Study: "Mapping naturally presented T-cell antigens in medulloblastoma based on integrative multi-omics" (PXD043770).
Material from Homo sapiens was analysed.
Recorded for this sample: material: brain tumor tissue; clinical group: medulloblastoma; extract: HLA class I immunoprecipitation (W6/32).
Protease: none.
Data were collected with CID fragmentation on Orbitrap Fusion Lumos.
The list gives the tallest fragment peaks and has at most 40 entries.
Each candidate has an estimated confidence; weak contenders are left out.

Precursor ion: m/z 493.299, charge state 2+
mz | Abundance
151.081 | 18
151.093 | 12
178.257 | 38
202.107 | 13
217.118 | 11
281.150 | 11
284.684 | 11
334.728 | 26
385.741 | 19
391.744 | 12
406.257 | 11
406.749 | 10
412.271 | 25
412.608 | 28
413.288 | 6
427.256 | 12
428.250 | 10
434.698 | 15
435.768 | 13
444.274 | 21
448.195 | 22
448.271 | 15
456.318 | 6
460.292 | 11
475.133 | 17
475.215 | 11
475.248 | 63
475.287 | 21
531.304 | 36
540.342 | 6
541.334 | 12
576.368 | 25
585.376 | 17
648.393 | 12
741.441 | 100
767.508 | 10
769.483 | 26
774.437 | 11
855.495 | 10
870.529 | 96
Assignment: AEIIITKTP (95%)
Share of listed intensity explained: 24% | Bond coverage: 4 of 8 | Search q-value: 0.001 | From protein: Zinc fingers and homeoboxes protein 3 (ZHX3, Q9H4I2) | Precursor neutral mass: 984.583 Da
Identified fragments: 217.118 -> y2; 427.256 -> b4; 540.342 -> b5; 769.483 -> b7; 870.529 -> b8; 435.768 -> b8^2; 428.250 -> y4-H2O; 541.334 -> y5-H2O; 767.508 -> y7-H2O; 456.318 -> internal IITK